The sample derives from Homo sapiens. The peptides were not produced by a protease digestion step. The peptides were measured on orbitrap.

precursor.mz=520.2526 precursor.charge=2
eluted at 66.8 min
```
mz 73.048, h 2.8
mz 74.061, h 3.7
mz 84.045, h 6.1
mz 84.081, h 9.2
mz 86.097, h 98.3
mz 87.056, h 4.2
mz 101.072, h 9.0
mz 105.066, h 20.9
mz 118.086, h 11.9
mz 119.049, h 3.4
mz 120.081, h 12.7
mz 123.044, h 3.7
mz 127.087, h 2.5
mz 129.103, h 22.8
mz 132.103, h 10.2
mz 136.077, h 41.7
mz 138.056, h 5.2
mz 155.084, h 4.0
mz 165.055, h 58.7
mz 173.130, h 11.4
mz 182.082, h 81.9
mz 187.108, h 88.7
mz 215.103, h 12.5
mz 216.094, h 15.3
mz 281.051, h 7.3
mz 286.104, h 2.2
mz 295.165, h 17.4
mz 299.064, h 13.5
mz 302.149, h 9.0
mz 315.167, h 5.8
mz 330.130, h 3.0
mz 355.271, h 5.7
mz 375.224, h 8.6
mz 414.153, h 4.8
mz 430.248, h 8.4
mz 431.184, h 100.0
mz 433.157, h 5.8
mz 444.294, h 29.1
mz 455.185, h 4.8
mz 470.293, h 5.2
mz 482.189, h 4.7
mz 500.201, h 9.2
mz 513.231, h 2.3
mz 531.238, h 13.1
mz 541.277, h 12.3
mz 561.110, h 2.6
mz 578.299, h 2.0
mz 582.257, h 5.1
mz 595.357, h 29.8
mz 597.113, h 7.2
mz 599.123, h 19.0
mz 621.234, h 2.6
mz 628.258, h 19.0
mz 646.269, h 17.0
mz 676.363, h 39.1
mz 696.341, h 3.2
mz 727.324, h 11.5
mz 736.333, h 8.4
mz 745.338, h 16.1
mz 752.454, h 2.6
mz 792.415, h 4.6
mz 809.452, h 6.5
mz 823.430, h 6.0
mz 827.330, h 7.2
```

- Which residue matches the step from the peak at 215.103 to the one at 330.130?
  Delta = 115.027; match: aspartate (D) (residue mass 115.027).

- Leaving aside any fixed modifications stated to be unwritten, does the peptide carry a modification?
  No.

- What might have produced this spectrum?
  DVDTSQVLY
Assignment confidence: confident

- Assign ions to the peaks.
  imm(T) (74.061) | imm(Q-NH3) (84.045) | imm(L/I) (86.097) | imm(Q) (101.072) | imm(Y) (136.077) | y(1) (182.082) | a(2) (187.108) | b(2) (215.103) | y(2) (295.165) | internal SQV (315.167) | b(3) (330.130) | b(5)-H2O (500.201) | b(6)-H2O (628.258) | b(6) (646.269) | b(7)-H2O (727.324) | b(7) (745.338)